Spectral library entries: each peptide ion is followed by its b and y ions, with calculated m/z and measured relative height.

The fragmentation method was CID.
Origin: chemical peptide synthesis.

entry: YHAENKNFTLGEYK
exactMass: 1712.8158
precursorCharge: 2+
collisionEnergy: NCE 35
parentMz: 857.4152
mz_values: [1567.718,1413.701,1404.654,1342.664,1275.612,1218.590,1213.621,1105.506,1099.578,1004.458,971.483,784.362,775.884,743.347,710.372,707.354,702.831,671.836,638.309,615.252,609.324,607.314,501.209,496.240,486.245,439.219,372.167,310.176,301.130]
intensity_values: [0.025,1.000,0.420,0.358,0.062,0.296,0.395,0.161,0.210,0.161,0.457,0.333,0.852,0.185,0.271,0.543,0.111,0.049,0.025,0.148,0.210,0.037,0.173,0.333,0.012,0.037,0.284,0.259,0.642]
ion: ["b13","y12","b12","y11","b11","b10","y10","b9","y9","b8","y8","b13^2","y13^2","b6","y6","y12^2","b12^2","y11^2","b11^2","b5","y5","y10^2","b4","y4","y8^2","y3","b3","y2","b2"]

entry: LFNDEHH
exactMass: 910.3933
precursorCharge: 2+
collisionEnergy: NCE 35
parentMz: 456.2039
mz_values: [798.317,756.331,651.248,537.205,490.230,422.178,399.662,375.203,326.128,293.136,261.160,156.077]
intensity_values: [0.100,0.050,1.000,0.130,0.040,0.070,0.240,0.040,0.070,0.020,0.230,0.040]
ion: ["y6","b6","y5","y4","b4","y3","y6^2","b3","y5^2","y2","b2","y1"]

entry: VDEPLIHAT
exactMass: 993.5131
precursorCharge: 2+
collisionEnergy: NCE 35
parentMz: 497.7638
mz_values: [895.452,875.462,804.425,780.425,667.366,651.382,554.330,448.230,441.246,438.235,402.716,390.716,344.145,328.162,326.195,277.668,215.103,191.103]
intensity_values: [0.100,0.030,0.040,0.340,0.220,1.000,0.140,0.060,0.190,0.100,0.020,0.110,0.350,0.310,0.070,0.020,0.400,0.050]
ion: ["y8","b8","b7","y7","b6","y6","y5","y8^2","y4","b8^2","b7^2","y7^2","b3","y3","y6^2","y5^2","b2","y2"]

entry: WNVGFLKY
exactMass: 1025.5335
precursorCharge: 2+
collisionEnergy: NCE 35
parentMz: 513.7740
mz_values: [845.467,840.461,726.419,717.372,627.350,604.288,570.329,457.219,423.260,420.734,400.198,363.713,310.176,301.130,182.081]
intensity_values: [0.640,0.180,1.000,0.340,0.910,0.120,0.120,0.100,0.380,0.020,0.400,0.030,0.340,0.720,0.430]
ion: ["b7","y7","y6","b6","y5","b5","y4","b4","y3","y7^2","b3","y6^2","y2","b2","y1"]

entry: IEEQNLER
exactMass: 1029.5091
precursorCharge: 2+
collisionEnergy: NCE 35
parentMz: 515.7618
mz_values: [917.432,856.405,788.390,727.362,659.347,614.278,531.289,500.235,459.220,417.246,394.698,372.177,304.162,243.134,175.119]
intensity_values: [0.110,0.020,1.000,0.060,0.200,0.050,0.140,0.090,0.070,0.090,0.050,0.070,0.180,0.380,0.040]
ion: ["y7","b7","y6","b6","y5","b5","y4","b4","y7^2","y3","y6^2","b3","y2","b2","y1"]

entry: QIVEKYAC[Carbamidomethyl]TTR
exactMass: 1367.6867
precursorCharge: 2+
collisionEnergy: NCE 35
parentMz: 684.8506
mz_values: [1127.551,1028.483,899.440,771.345,608.282,564.279,537.245,514.745,470.261,450.224,341.218]
intensity_values: [0.417,0.333,0.333,1.000,0.333,0.333,0.167,0.167,0.083,0.083,0.083]
ion: ["y9","y8","y7","y6","y5","y9^2","y4","y8^2","b4","y7^2","b3"]

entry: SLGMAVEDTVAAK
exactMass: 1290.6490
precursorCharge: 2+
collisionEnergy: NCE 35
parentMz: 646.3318
mz_values: [1145.551,1091.540,1074.514,1034.519,1003.477,904.408,903.478,832.441,803.360,733.373,688.333,604.330,602.816,559.291,546.274,517.763,489.303,460.222,452.243,389.185,388.255,367.190,289.187,258.145,218.150,201.123]
intensity_values: [0.060,0.570,0.060,0.090,0.060,0.440,1.000,0.930,0.050,1.000,0.070,0.230,0.020,0.280,0.250,0.040,0.070,0.250,0.020,0.140,0.080,0.010,0.100,0.220,0.030,0.070]
ion: ["b12","y11","b11","y10","b10","b9","y9","y8","b8","y7","b7","y6","y12^2","b6","y11^2","y10^2","y5","b5","y9^2","b4","y4","y7^2","y3","b3","y2","b2"]

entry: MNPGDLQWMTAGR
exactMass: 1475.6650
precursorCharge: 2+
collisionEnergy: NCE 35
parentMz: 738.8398
mz_values: [1231.589,1077.515,1073.454,962.488,942.414,849.404,756.334,721.345,673.320,628.276,616.298,535.266,404.225,246.091]
intensity_values: [0.100,0.010,0.020,0.030,0.020,0.050,0.010,0.080,0.020,0.020,1.000,0.030,0.030,0.010]
ion: ["y11","y9","b9","y8","b8","y7","b7","y6","y12^2","b6","y11^2","y5","y4","b2"]

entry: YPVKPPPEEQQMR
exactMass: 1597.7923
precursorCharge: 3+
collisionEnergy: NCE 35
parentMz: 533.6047
mz_values: [1111.520,917.415,908.488,820.362,718.372,712.848,691.319,669.845,647.327,620.311,583.298,562.277,556.264,519.269,507.737,488.287,459.211,454.747,434.218,390.226,360.192,341.700,306.159,261.123,175.119]
intensity_values: [0.045,0.045,0.023,0.045,0.886,0.023,0.136,1.000,0.068,0.273,0.068,0.114,0.659,0.136,0.045,0.091,0.045,0.091,0.318,0.045,0.045,0.045,0.045,0.114,0.023]
ion: ["y9","y7","b8","y6","y12^2","b12^2","y5","y11^2","b11^2","y10^2","b10^2","y4","y9^2","b9^2","y8^2","b4","y7^2","b8^2","y3","b7^2","b3","b6^2","y2","b2","y1"]

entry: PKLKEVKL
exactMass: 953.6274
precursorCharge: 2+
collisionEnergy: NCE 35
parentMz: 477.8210
mz_values: [857.582,823.540,729.487,695.445,616.403,596.377,488.308,467.334,429.295,412.274,359.265,348.226,339.239,260.197,234.171,226.155]
intensity_values: [0.030,0.070,0.340,0.190,0.100,0.100,0.030,0.050,0.090,1.000,0.170,0.020,0.080,0.070,0.010,0.170]
ion: ["y7","b7","y6","b6","y5","b5","y4","b4","y7^2","b7^2","y3","b6^2","b3","y2","b4^2","b2"]

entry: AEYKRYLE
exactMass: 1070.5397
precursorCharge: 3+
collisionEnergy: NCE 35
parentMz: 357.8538
mz_values: [500.759,492.245,462.751,436.237,406.208,261.145,201.087,148.060]
intensity_values: [0.300,0.120,0.150,1.000,0.010,0.020,0.170,0.050]
ion: ["y7^2","b4","b7^2","y6^2","b6^2","y2","b2","y1"]

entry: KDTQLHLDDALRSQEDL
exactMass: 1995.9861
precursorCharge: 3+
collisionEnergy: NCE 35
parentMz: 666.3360
mz_values: [1274.622,1161.538,1046.511,934.953,933.453,931.484,877.439,875.940,860.447,811.418,762.886,747.363,723.378,706.344,703.873,637.815,625.822,591.262,586.320,569.280,533.762,476.248,418.735,376.171,362.193,345.177,247.129]
intensity_values: [0.070,0.163,0.140,0.884,1.000,0.186,0.372,0.744,0.209,0.419,0.070,0.279,0.163,0.186,0.326,0.047,0.093,0.070,0.116,0.256,0.302,0.163,0.116,0.047,0.186,0.023,0.070]
ion: ["y11","y10","y9","y16^2","b16^2","y8","y15^2","b15^2","y7","b14^2","y13^2","y6","b6","y12^2","b12^2","y11^2","b11^2","y5","b5","b10^2","b9^2","b8^2","b7^2","y3","b6^2","b3","y2"]